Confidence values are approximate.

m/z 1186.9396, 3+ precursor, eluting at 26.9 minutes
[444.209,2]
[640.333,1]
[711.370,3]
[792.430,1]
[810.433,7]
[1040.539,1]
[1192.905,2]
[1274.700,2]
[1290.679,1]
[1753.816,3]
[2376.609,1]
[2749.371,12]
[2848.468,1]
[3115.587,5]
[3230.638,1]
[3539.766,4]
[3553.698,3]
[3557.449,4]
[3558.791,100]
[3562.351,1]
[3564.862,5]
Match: DTLNPVAVPVSSPTATKPSPANTASPC(+57.02)TSNINPPR
ID confidence: 60%
Marked peaks: b4 (444.209), b6 (640.333), b7 (711.370), b8-H2O (792.430), b8 (810.433), y27 (2749.371), y28 (2848.468), y31 (3115.587), parent (3558.791)

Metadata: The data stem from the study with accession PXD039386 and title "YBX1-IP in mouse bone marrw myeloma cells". The biological material was derived from Mus musculus. Conditions of this sample: material: bone marrow myeloma cells; treatment: immunoprecipitation with anti-YBX1 antibody; extract: YBX1 immunoprecipitate, in-gel trypsin digest. For digestion, trypsin was used. MS instrument: Q Exactive HF | fragmentation: CID.